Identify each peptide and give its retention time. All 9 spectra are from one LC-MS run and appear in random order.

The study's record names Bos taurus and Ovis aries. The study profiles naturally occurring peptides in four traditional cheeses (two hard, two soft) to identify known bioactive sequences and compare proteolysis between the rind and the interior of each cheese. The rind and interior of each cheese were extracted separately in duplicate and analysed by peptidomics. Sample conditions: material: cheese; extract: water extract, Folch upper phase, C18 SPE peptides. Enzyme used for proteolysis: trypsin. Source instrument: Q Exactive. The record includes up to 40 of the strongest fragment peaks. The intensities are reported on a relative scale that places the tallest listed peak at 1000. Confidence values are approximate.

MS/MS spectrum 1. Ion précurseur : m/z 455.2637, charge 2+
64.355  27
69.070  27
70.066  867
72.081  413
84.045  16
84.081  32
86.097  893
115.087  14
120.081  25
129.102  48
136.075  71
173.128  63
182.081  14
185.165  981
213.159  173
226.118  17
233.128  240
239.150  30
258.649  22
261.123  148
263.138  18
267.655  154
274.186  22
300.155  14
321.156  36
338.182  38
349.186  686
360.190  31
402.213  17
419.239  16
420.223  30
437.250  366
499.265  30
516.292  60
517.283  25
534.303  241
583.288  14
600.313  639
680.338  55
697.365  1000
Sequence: VIPYVRY (0.99)
Ions assigned: [(697.365, "y5"), (185.165, "a2"), (86.097, "immonium L/I"), (70.066, "immonium P"), (349.186, "y5²⁺"), (600.313, "y4"), (72.081, "immonium V"), (437.250, "y3"), (233.128, "internal PY-CO"), (213.159, "b2"), (261.123, "internal PY"), (136.075, "immonium Y"), (516.292, "internal PYVR"), (680.338, "y5-NH3"), (338.182, "y2"), (321.156, "y2-NH3"), (360.190, "internal PYV"), (420.223, "y3-NH3"), (263.138, "internal YV"), (419.239, "y3-H2O"), (583.288, "y4-NH3"), (182.081, "y1")]
Eluted at 29.2 min

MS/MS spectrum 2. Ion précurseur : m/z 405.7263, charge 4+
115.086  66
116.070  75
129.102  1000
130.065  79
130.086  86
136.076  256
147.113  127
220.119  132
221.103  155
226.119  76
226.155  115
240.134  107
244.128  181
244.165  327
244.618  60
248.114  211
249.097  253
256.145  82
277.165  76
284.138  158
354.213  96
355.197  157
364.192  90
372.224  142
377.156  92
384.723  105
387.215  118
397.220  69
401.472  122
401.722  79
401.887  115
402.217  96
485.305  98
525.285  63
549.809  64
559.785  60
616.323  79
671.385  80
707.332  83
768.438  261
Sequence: QHQKAMKPWIQPK (0.99)
Ions assigned: [(129.102, "y1-H2O"), (244.165, "y2"), (768.438, "y6"), (249.097, "b2-NH3"), (248.114, "b2-H2O"), (284.138, "internal PW"), (355.197, "y3-NH3"), (372.224, "y3"), (147.113, "y1"), (401.472, "p-NH3⁴⁺"), (226.155, "y2-H2O"), (384.723, "y6²⁺"), (485.305, "y4"), (354.213, "y3-H2O"), (377.156, "b3-NH3"), (130.086, "y1-NH3"), (707.332, "b6-NH3"), (256.145, "internal PW-CO"), (671.385, "y5"), (401.722, "p-NH3⁴⁺+i"), (616.323, "b10-NH3²⁺"), (226.119, "internal QP"), (397.220, "internal PWI"), (549.809, "y9²⁺"), (525.285, "internal PWIQ"), (559.785, "b9-NH3²⁺")]
Eluted at 22.4 min

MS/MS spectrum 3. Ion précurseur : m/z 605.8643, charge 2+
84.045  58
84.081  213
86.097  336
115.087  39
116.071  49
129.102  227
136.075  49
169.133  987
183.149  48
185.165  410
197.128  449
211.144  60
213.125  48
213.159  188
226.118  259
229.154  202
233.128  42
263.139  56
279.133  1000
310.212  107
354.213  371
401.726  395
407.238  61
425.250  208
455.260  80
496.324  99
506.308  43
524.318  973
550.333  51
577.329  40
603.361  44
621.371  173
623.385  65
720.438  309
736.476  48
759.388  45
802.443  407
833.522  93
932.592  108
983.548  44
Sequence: VLPVPQKAVPY (0.99)
Ions assigned: [(279.133, "y2"), (524.318, "internal PQKAV"), (185.165, "a2"), (802.443, "y7"), (401.726, "y7²⁺"), (354.213, "internal PQK"), (86.097, "immonium L/I"), (84.081, "immonium K-NH3"), (425.250, "internal PQKA"), (213.159, "b2"), (621.371, "internal PVPQKA"), (932.592, "b9"), (310.212, "b3"), (833.522, "b8"), (84.045, "immonium Q-NH3"), (550.333, "internal PVPQK"), (136.075, "immonium Y"), (577.329, "y5")]
Eluted at 29.5 min

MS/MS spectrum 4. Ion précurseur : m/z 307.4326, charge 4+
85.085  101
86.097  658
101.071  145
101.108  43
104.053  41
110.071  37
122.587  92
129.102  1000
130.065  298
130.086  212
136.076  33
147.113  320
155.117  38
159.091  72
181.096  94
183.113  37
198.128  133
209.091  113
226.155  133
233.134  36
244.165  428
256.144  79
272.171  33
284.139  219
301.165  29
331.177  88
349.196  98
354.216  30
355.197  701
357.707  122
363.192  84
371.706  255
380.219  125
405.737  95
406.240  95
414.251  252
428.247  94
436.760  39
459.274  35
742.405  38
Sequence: KAMKPWIQPK (0.99)
Ions assigned: [(129.102, "y1-H2O"), (355.197, "y3-NH3"), (86.097, "immonium L/I"), (244.165, "y2"), (147.113, "y1"), (371.706, "b6²⁺"), (284.139, "internal PW"), (130.086, "y1-NH3"), (101.071, "immonium Q"), (226.155, "y2-H2O"), (428.247, "b7²⁺"), (122.587, "y2²⁺"), (331.177, "b3"), (363.192, "b6-NH3²⁺"), (256.144, "internal PW-CO"), (159.091, "immonium W"), (101.108, "a1"), (104.053, "immonium M"), (742.405, "b6"), (183.113, "b2-NH3"), (459.274, "b4")]
Eluted at 23.4 min

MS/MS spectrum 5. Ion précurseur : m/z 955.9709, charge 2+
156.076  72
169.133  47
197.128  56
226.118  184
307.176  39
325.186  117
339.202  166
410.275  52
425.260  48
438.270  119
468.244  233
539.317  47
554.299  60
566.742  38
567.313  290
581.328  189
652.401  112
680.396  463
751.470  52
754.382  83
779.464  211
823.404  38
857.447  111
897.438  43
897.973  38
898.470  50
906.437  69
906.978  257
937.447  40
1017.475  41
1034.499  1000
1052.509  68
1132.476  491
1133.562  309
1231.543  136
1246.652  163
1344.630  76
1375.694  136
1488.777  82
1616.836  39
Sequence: VPQLEIVPNS[Phospho]AEERLH (0.99)
Ions assigned: [(1034.499, "y9-H3PO4"), (1132.476, "y9"), (680.396, "b6"), (1133.562, "y10-H3PO4"), (567.313, "b5"), (906.978, "p-H3PO4²⁺"), (468.244, "internal PQLE"), (779.464, "b7"), (581.328, "internal PQLEI"), (226.118, "internal PQ"), (339.202, "internal PQL"), (1246.652, "y11-H3PO4"), (1375.694, "y12-H3PO4"), (1231.543, "y10"), (438.270, "b4"), (325.186, "b3"), (652.401, "a6"), (857.447, "y15-H3PO4²⁺"), (754.382, "y6"), (1488.777, "y13-H3PO4"), (1344.630, "y11"), (156.076, "y1"), (906.437, "y15²⁺"), (554.299, "y4"), (197.128, "b2"), (410.275, "a4"), (751.470, "a7"), (425.260, "y3"), (539.317, "a5"), (169.133, "a2"), (897.438, "y15-H2O²⁺"), (937.447, "y8-H3PO4"), (307.176, "b3-H2O"), (1616.836, "y14-H3PO4"), (823.404, "y7-H3PO4"), (566.742, "y9²⁺")]
Eluted at 33.5 min

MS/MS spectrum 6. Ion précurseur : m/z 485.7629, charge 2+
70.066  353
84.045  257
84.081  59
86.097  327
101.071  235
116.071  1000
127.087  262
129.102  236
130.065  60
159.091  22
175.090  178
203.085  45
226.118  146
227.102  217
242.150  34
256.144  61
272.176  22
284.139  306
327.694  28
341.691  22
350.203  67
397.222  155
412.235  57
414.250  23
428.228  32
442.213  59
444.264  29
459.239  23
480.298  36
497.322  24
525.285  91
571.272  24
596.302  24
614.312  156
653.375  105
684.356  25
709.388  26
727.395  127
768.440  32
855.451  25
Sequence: AMKPWIQP (0.98)
Ions assigned: [(116.071, "y1"), (70.066, "immonium P"), (86.097, "immonium L/I"), (284.139, "internal PW"), (84.045, "immonium Q-NH3"), (101.071, "immonium Q"), (227.102, "y2-NH3"), (175.090, "a2"), (614.312, "b5"), (397.222, "internal PWI"), (226.118, "y2-H2O"), (727.395, "b6"), (525.285, "y4-H2O"), (256.144, "internal PW-CO"), (84.081, "immonium K-NH3"), (412.235, "internal KPW"), (203.085, "b2"), (242.150, "internal IQ"), (428.228, "b4"), (768.440, "y6"), (709.388, "b6-H2O"), (855.451, "b7"), (596.302, "b5-H2O"), (159.091, "immonium W")]
Eluted at 29.5 min

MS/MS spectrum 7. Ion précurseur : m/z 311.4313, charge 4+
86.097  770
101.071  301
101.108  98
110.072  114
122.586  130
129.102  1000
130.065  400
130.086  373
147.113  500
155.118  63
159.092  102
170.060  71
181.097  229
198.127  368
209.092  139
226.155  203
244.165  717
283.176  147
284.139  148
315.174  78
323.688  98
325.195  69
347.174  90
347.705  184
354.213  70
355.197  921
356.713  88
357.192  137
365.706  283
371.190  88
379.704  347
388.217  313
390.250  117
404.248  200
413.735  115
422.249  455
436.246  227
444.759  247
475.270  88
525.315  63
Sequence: KAM[Oxidation]KPWIQPK (0.99)
Ions assigned: [(129.102, "y1-H2O"), (355.197, "y3-NH3"), (86.097, "immonium L/I"), (244.165, "y2"), (147.113, "y1"), (130.086, "y1-NH3"), (379.704, "b6²⁺"), (101.071, "immonium Q"), (436.246, "b7²⁺"), (226.155, "y2-H2O"), (284.139, "internal PW"), (283.176, "b3-CH4SO"), (122.586, "y2²⁺"), (159.092, "immonium W"), (101.108, "a1"), (347.174, "b3"), (475.270, "b4"), (371.190, "b6-NH3²⁺"), (354.213, "y3-H2O"), (525.315, "internal KPWI")]
Eluted at 21.3 min

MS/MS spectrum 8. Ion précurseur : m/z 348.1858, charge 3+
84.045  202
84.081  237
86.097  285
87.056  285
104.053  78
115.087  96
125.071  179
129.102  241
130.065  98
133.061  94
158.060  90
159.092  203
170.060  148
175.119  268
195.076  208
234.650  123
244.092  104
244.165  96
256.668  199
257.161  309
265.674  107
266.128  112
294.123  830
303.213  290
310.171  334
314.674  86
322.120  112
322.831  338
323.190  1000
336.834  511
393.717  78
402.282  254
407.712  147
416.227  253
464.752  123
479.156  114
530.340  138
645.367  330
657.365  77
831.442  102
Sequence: NPWDQVKR (0.99)
Ions assigned: [(323.190, "y5²⁺"), (310.171, "y7³⁺"), (645.367, "y5"), (257.161, "y4-NH3²⁺"), (303.213, "y2"), (87.056, "a1"), (175.119, "y1"), (402.282, "y3"), (416.227, "y6²⁺"), (84.081, "immonium K-NH3"), (195.076, "b2-NH3"), (159.092, "immonium W"), (84.045, "immonium Q-NH3"), (407.712, "y6-NH3²⁺"), (530.340, "y4"), (464.752, "y7²⁺"), (265.674, "y4²⁺"), (244.092, "internal DQ"), (831.442, "y6"), (314.674, "y5-NH3²⁺")]
Eluted at 23.8 min

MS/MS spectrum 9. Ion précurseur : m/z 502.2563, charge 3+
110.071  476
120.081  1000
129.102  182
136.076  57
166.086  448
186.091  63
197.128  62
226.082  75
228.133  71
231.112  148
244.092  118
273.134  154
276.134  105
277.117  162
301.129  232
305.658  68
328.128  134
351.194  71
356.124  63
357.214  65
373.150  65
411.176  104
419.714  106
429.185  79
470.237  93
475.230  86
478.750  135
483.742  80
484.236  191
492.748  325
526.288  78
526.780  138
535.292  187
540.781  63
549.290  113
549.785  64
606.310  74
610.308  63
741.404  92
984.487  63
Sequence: HYQKALNEINQF (0.99)
Ions assigned: [(120.081, "immonium F"), (110.071, "immonium H"), (166.086, "y1"), (492.748, "b8²⁺"), (301.129, "b2"), (484.236, "b8-NH3²⁺"), (277.117, "y2-NH3"), (273.134, "a2"), (244.092, "internal NE"), (549.290, "b9²⁺"), (419.714, "b7-NH3²⁺"), (276.134, "y2-H2O"), (411.176, "b3-H2O"), (741.404, "b6"), (483.742, "b8-H2O²⁺"), (429.185, "b3"), (226.082, "internal NE-H2O"), (606.310, "b10²⁺"), (228.133, "internal LN"), (305.658, "b5-H2O²⁺"), (984.487, "b8"), (540.781, "b9-NH3²⁺"), (610.308, "b5-H2O"), (136.076, "immonium Y")]
Eluted at 28.4 min